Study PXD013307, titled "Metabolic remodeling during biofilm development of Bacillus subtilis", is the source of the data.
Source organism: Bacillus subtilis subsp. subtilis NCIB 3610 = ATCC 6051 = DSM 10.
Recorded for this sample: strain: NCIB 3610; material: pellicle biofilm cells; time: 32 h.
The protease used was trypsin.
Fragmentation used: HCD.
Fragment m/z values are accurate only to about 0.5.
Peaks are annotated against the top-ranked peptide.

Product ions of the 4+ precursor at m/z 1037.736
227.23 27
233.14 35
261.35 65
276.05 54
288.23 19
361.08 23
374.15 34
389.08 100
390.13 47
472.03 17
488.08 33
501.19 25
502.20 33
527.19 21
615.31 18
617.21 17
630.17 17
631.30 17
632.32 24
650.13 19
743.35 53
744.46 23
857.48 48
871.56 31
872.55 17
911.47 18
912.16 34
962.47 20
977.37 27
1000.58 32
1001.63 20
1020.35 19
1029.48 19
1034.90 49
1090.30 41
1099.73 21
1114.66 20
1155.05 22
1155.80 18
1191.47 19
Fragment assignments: 227.23: b(2), 261.35: y(3), 527.19: y(5), 615.31: b(5), 743.35: y(7), 857.48: y(22)+++, 1034.90: y(18)++, 1155.05: y(20)++, 1191.47: y(10)
ID: LLSDWEGDWQSVYPYLQDGTLDEVFSYK(but)SEHEGGK
ID confidence: very low
Other possibilities: -
Neutral mass: 4146.915 Da